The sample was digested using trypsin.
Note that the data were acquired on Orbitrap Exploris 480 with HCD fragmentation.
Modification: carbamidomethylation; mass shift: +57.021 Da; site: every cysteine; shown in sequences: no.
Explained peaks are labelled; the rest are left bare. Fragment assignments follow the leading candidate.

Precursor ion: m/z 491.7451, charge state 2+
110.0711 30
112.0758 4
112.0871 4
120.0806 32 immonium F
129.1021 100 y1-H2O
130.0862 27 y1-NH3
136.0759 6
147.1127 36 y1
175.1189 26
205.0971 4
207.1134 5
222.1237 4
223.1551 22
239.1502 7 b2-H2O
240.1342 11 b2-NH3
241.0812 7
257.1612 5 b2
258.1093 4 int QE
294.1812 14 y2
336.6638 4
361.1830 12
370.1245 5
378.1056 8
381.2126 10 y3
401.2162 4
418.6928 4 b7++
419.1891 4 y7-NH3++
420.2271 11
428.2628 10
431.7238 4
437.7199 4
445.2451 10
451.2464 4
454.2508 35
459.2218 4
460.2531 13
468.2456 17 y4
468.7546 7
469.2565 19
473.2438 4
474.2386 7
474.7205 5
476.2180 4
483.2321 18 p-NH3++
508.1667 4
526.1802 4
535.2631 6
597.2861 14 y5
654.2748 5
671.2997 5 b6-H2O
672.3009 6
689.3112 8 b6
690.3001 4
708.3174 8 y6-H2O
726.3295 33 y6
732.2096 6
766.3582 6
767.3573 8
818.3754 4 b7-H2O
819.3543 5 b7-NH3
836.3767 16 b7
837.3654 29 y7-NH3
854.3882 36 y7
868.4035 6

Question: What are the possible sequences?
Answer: KQEESSFK, probability 99%

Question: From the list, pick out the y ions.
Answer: y1, y2, y3, y4, y5, y6 and y7.

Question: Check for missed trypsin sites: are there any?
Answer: 1, located after K1.

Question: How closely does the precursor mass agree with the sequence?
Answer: The deviation from the calculated m/z of 491.7456 is -1.1 ppm.

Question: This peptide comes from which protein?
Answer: Serine/threonine-protein kinase WNK1 (Wnk1, P83741), residues 583 to 590.